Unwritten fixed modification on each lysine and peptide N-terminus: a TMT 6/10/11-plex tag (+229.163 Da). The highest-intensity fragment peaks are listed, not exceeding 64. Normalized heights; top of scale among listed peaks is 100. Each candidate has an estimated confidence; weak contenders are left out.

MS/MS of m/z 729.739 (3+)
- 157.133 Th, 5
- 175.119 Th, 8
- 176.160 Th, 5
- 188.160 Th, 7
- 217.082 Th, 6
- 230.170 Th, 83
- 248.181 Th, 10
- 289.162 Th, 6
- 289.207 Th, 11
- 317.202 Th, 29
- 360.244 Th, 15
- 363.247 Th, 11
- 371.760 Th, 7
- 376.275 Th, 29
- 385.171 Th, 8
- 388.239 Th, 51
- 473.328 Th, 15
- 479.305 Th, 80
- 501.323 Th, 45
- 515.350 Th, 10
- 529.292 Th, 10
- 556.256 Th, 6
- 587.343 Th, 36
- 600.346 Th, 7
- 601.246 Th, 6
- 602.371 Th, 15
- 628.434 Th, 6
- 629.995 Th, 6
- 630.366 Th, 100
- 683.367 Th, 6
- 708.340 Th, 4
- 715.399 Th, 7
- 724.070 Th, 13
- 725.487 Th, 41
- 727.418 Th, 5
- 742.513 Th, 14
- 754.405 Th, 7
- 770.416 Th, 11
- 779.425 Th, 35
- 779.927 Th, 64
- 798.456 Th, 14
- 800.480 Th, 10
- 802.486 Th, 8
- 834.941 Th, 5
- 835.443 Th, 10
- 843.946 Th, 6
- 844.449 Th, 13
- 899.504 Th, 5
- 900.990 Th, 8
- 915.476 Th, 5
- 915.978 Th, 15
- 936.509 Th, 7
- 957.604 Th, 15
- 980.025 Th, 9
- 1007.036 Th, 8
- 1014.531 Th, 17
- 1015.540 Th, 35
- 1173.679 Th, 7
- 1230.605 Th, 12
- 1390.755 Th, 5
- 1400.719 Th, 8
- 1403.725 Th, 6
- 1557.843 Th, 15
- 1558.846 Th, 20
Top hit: SAIEPATDTDSQPIRK
Chance of being right: 0.99
Modifications: only the fixed ones | Chemical formula: C88[13C]8H161N23[15N]2O32 | Stretches of unproven order: T9-D10, S11-Q12, P13-R15
Peak identities:
ion	m/z
int(TD)	217.082
tag ion	230.170
a1	289.207
b1	317.202
a2	360.244
y4-NH3(2+)	363.247
y4(2+)	371.760
y1	376.275
int(PATD)	385.171
b2	388.239
a3	473.328
y6(2+)	479.305
b3	501.323
y2-NH3	515.350
y8(2+)	587.343
int(PATDTD)	601.246
a4	602.371
y3-NH3	628.434
b4	630.366
parent-NH3(3+)	724.070
y4-NH3	725.487
b5	727.418
y4	742.513
y12-H2O(2+)	770.416
y12(2+)	779.425
y12(2+)+i	779.927
b6	798.456
y13-H2O(2+)	834.941
y13(2+)	843.946
b7	899.504
y6	957.604
b8	1014.531
y8	1173.679
b10	1230.605
y12	1557.843
y12+i	1558.846

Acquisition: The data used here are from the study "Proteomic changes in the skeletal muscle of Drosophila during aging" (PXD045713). Taxonomy: Drosophila melanogaster. Sample details: run type: fraction series; strain: w1118; material: thorax (skeletal muscle), male; mixed conditions: age 1 week and 8 weeks; fraction: 9. Digestion protease: trypsin. The instrument in this experiment was Orbitrap Fusion; ions were fragmented by HCD.